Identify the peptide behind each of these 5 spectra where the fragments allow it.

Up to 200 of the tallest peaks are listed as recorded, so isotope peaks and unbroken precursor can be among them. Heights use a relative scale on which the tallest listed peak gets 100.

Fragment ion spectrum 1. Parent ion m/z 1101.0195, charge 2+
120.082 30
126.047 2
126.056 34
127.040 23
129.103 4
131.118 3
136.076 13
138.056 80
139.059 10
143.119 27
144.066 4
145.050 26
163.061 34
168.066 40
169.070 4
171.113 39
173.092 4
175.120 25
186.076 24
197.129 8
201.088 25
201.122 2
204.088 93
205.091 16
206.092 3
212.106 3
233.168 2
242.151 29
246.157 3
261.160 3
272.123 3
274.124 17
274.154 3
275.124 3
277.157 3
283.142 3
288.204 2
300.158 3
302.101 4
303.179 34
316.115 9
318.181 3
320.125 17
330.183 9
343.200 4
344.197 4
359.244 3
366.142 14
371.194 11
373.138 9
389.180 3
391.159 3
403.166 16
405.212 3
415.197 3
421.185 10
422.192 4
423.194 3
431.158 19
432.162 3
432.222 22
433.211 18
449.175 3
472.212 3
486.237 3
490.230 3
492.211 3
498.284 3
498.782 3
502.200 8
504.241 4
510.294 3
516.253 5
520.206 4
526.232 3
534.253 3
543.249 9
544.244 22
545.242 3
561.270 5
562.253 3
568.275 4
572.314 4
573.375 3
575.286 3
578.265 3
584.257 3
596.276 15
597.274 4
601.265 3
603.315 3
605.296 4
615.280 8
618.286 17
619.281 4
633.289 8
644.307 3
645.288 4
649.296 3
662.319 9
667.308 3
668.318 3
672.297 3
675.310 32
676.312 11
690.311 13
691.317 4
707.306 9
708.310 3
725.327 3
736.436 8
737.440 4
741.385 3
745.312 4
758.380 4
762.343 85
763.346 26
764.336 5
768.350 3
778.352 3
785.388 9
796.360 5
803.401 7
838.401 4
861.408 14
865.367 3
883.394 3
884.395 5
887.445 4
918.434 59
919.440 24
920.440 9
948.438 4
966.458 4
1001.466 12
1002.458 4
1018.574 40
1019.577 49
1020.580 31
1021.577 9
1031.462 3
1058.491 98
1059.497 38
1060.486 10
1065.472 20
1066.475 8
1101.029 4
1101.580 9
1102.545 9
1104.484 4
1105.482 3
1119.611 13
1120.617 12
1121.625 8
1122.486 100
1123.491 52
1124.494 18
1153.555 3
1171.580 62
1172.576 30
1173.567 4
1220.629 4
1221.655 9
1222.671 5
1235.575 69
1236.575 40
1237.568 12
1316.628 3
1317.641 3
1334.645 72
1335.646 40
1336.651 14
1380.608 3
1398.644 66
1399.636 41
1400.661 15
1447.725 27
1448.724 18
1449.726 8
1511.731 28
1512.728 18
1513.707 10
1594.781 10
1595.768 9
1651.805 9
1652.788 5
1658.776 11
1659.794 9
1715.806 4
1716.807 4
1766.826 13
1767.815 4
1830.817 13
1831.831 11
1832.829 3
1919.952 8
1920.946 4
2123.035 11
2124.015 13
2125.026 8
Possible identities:
1. AVAEN[+0.9840]GFLYLGM[+15.9949]GVSGGEEGAR, probability 0.99
Modifications: deamidation on N5 and oxidation on M12 | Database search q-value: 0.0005
Assigned peaks: 175.120 y1, 246.157 y2, 303.179 y3, 432.222 y4, 561.270 y5, 618.286 y6, 675.310 y7, 762.343 y8, 861.408 y9, 918.434 y10, 1065.472 y11, 1122.486 y12, 1235.575 y13, 1398.644 y14, 1511.731 y15, 1658.776 y16, 1715.806 y17, 1830.817 y18, 171.113 b2, 242.151 b3, 371.194 b4, 543.249 b6, 690.311 b7, 803.401 b8, 966.458 b9, 415.197 y4-NH3, 544.244 y5-NH3, 601.265 y6-NH3, 745.312 y8-NH3, 1001.466 y11-CH4SO, 1058.491 y12-CH4SO, 1104.484 y12-H2O, 1171.580 y13-CH4SO, 1334.645 y14-CH4SO, 1380.608 y14-H2O, 1447.725 y15-CH4SO, 1651.805 y17-CH4SO, 672.297 b7-H2O, 785.388 b8-H2O, 948.438 b9-H2O, 143.119 a2, 343.200 a4, 662.319 a7, 173.092 internal AE-CO, 201.088 internal AE, 233.168 internal FL-CO, 261.160 internal FL, 277.157 internal LY, 300.158 internal VAE, 302.101 internal EN[+0.9840]G, 316.115 internal AEN[+0.9840], 318.181 internal GFL, 320.125 internal N[+0.9840]GF, 373.138 internal AEN[+0.9840]G, 433.211 internal N[+0.9840]GFL, 120.082 imm F, 136.076 imm Y, 676.312 y7 isotope, 691.317 b7 isotope, 763.346 y8 isotope, 919.440 y10 isotope, 920.440 y10 2nd isotope, 1059.497 y12-CH4SO isotope, 1066.475 y11 isotope, 1105.482 y12-H2O isotope, 1123.491 y12 isotope, 1124.494 y12 2nd isotope, 1172.576 y13-CH4SO isotope, 1236.575 y13 isotope, 1237.568 y13 2nd isotope, 1335.646 y14-CH4SO isotope, 1336.651 y14-CH4SO 2nd isotope, 1399.636 y14 isotope, 1448.724 y15-CH4SO isotope, 1449.726 y15-CH4SO 2nd isotope, 1512.728 y15 isotope, 1716.807 y17 isotope, 1831.831 y18 isotope, 1832.829 y18 2nd isotope

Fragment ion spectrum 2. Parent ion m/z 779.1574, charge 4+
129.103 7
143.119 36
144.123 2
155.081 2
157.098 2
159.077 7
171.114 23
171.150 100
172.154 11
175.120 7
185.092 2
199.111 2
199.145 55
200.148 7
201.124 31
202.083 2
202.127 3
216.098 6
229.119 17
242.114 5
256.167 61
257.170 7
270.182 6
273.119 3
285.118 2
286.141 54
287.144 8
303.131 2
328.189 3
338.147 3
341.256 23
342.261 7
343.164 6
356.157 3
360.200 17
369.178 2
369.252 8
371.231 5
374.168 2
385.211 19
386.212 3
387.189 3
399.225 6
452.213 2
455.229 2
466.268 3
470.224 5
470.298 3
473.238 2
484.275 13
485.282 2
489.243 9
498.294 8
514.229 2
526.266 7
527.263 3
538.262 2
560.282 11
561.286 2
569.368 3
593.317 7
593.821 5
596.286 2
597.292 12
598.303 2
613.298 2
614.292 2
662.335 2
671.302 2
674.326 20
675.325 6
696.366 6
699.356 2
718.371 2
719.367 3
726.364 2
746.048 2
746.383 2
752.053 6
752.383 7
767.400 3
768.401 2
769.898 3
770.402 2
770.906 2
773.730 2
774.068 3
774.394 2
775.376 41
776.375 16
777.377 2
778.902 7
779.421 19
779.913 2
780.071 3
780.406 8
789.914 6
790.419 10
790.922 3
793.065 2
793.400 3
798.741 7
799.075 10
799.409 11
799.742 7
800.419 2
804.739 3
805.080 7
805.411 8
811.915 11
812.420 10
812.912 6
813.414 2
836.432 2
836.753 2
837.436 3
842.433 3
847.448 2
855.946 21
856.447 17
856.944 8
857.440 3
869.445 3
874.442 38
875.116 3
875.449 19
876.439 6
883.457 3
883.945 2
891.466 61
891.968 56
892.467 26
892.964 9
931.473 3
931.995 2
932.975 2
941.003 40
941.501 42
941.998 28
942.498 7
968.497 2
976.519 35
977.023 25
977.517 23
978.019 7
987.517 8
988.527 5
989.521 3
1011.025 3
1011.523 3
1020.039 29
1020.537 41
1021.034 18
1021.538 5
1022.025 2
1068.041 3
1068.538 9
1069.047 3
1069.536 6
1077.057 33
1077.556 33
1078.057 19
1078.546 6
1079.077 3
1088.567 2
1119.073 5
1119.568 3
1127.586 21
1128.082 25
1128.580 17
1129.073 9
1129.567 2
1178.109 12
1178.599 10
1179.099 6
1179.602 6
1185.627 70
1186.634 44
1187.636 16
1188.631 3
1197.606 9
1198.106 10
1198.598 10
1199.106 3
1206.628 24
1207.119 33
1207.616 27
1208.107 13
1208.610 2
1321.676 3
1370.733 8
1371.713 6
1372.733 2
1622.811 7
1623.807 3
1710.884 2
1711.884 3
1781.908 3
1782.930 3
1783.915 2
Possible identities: no confident match

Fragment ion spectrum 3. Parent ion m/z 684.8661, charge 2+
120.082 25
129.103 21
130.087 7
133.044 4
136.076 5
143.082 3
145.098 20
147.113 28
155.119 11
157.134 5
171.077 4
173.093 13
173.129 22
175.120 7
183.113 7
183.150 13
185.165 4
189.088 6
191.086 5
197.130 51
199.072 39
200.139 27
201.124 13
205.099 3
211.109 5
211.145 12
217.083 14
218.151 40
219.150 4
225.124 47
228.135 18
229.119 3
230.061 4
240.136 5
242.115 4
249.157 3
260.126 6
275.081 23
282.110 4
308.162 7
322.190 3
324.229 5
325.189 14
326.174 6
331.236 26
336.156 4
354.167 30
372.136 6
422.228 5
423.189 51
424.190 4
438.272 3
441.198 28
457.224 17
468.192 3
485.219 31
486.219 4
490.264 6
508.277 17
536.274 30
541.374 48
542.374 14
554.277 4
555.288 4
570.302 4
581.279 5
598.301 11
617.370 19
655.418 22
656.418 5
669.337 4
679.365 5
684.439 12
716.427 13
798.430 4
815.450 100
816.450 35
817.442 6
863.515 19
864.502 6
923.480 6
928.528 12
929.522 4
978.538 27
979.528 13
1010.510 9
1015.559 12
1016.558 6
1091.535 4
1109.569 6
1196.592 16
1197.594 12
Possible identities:
1. [-18.0106]-ELESIC[+57.0215]NPIIAK, probability 0.75
Assigned peaks: 147.113 y1, 218.151 y2, 331.236 y3, 541.374 y5, 655.418 y6, 815.450 y7, 928.528 y8, 1015.559 y9, 508.277 y9 2+, 225.124 b2, 354.167 b3, 441.198 b4, 554.277 b5, 129.103 y1-H2O, 130.087 y1-NH3, 200.139 y2-H2O, 201.124 y2-NH3, 798.430 y7-NH3, 336.156 b3-H2O, 423.189 b4-H2O, 536.274 b5-H2O, 197.130 a2, 326.174 a3, 183.150 internal PI-CO, 189.088 internal ES-CO, 199.072 internal ES-H2O, 211.145 internal PI, 217.083 internal ES, 275.081 internal C[+57.0215]N, 324.229 internal PII, 325.189 internal NPI, 372.136 internal C[+57.0215]NP, 438.272 internal NPII, 485.219 internal IC[+57.0215]NP, 133.044 imm C(cam), 424.190 b4-H2O isotope, 486.219 internal IC[+57.0215]NP isotope, 542.374 y5 isotope, 656.418 y6 isotope, 816.450 y7 isotope, 1016.558 y9 isotope

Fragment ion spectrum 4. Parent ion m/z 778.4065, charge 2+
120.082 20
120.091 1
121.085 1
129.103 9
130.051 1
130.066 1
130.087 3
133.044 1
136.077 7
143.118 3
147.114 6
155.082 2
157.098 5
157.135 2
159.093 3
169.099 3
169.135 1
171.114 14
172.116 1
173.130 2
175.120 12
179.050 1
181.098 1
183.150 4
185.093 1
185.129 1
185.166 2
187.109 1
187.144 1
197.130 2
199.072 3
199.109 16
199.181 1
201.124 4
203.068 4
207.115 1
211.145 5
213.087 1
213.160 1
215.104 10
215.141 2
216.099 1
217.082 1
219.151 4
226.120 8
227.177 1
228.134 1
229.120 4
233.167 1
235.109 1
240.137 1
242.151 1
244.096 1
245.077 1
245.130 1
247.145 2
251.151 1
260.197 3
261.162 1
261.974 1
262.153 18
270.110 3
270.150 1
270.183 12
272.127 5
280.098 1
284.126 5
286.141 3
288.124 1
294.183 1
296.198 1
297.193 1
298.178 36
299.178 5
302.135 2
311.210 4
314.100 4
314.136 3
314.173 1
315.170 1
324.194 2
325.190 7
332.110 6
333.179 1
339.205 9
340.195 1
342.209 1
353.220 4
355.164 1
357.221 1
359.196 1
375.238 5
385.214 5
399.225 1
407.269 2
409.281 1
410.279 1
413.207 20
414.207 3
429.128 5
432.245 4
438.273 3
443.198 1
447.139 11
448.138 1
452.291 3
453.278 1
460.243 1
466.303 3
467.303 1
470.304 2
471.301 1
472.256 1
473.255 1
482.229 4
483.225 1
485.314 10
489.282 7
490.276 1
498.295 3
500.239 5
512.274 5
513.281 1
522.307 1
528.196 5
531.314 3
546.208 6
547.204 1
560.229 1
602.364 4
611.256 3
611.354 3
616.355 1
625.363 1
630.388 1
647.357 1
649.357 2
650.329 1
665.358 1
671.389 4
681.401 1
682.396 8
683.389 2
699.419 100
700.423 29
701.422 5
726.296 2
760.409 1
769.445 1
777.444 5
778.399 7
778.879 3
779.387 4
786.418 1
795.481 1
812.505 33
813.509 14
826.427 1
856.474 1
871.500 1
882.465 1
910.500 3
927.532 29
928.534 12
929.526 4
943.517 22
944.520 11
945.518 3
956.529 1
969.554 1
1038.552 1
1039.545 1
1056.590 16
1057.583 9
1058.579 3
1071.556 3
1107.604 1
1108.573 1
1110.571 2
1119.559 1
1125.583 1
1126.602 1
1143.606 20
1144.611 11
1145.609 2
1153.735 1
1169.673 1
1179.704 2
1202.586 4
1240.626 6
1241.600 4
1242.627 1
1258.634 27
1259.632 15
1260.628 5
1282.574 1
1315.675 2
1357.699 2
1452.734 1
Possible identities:
1. [+27.9949]-GIVDSEDLPLNISR, probability 0.90
Modifications: formylation on the N-terminus | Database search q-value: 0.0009
Assigned peaks: 175.120 y1, 262.153 y2, 375.238 y3, 489.282 y4, 602.364 y5, 699.419 y6, 812.505 y7, 927.532 y8, 1143.606 y10, 1258.634 y11, 1357.699 y12, 199.109 b2, 298.178 b3, 413.207 b4, 500.239 b5, 472.256 y4-NH3, 682.396 y6-NH3, 795.481 y7-NH3, 910.500 y8-NH3, 1240.626 y11-H2O, 1241.600 y11-NH3, 181.098 b2-H2O, 482.229 b5-H2O, 726.296 b7-H2O, 171.114 a2, 270.183 a3, 173.130 internal IS-CO, 183.150 internal LP-CO, 185.166 internal IV-CO, 187.109 internal VD-CO, 199.072 internal SE-H2O, 201.124 internal IS, 203.068 internal DS, 211.145 internal LP, 213.160 internal IV, 215.104 internal VD, 217.082 internal SE, 228.134 internal LN, 229.120 internal DL, 245.077 internal ED, 284.126 internal VDS-H2O, 302.135 internal VDS, 314.100 internal DSE-H2O, 315.170 internal NIS, 325.190 internal PLN, 332.110 internal DSE, 438.273 internal LPLN, 447.139 internal DSED, 172.116 a2 isotope, 299.178 b3 isotope, 414.207 b4 isotope, 448.138 internal DSED isotope, 473.255 y4-NH3 isotope, 700.423 y6 isotope, 701.422 y6 2nd isotope, 813.509 y7 isotope, 928.534 y8 isotope, 1144.611 y10 isotope, 1145.609 y10 2nd isotope, 1259.632 y11 isotope, 1260.628 y11 2nd isotope

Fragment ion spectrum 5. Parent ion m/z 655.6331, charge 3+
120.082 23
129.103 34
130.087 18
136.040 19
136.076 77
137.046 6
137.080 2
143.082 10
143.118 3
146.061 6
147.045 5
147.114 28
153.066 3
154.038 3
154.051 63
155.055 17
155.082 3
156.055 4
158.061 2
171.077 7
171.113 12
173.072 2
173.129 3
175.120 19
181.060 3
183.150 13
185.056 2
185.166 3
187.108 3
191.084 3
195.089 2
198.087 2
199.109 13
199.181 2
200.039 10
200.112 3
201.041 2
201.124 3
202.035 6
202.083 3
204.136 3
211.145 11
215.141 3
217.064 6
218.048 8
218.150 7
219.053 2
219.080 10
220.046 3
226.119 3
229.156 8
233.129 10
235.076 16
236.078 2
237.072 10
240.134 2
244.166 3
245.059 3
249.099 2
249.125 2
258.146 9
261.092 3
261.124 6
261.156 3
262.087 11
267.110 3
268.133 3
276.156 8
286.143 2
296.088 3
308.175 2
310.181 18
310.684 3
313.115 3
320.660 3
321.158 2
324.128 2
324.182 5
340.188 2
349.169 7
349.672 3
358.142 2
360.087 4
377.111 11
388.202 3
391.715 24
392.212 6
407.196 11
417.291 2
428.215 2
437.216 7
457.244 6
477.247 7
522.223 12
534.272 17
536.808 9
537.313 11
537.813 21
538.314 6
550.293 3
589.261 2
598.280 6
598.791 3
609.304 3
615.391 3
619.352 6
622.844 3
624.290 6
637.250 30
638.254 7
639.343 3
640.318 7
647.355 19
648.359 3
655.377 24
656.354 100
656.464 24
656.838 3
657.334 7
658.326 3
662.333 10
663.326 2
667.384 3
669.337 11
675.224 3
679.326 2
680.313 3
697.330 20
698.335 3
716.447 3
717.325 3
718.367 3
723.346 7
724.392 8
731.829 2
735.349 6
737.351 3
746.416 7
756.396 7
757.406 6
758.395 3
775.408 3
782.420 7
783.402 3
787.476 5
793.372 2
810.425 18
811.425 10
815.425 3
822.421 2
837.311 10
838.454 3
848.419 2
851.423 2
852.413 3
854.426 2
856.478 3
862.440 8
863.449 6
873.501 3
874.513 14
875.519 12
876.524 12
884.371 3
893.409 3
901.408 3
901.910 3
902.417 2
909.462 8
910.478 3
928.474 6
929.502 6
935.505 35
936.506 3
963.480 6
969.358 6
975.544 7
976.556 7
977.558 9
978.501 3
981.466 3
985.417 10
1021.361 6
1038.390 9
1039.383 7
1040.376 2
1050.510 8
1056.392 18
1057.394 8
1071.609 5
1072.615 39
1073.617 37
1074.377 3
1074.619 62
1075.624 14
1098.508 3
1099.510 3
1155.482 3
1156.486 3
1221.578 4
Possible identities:
1. YPIEHGIVSNW[+31.9898]DDMEK, probability 0.90
Modifications: dioxidation on W11 | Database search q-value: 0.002
Assigned peaks: 147.114 y1, 276.156 y2, 407.196 y3, 522.223 y4, 637.250 y5, 969.358 y7, 1056.392 y8, 901.408 y15 2+, 261.124 b2, 320.660 b5 2+, 697.330 b6, 349.169 b6 2+, 129.103 y1-H2O, 130.087 y1-NH3, 258.146 y2-H2O, 837.311 y6-H2O, 1038.390 y8-H2O, 679.326 b6-H2O, 978.501 b9-H2O, 233.129 a2, 669.337 a6, 324.128 internal EHG, 340.188 internal PIE, 437.216 internal IEHG, 477.247 internal PIEH, 647.355 internal PIEHGI, 136.076 imm Y, 137.080 imm Y isotope, 349.672 b6 2+ isotope, 638.254 y5 isotope, 648.359 internal PIEHGI isotope, 698.335 b6 isotope, 901.910 y15 2+ isotope, 902.417 y15 2+ 2nd isotope, 1057.394 y8 isotope

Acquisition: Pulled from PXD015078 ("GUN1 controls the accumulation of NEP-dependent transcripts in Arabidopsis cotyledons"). The sample under study is from Arabidopsis thaliana. The sample was digested using trypsin. These spectra were measured on Q Exactive.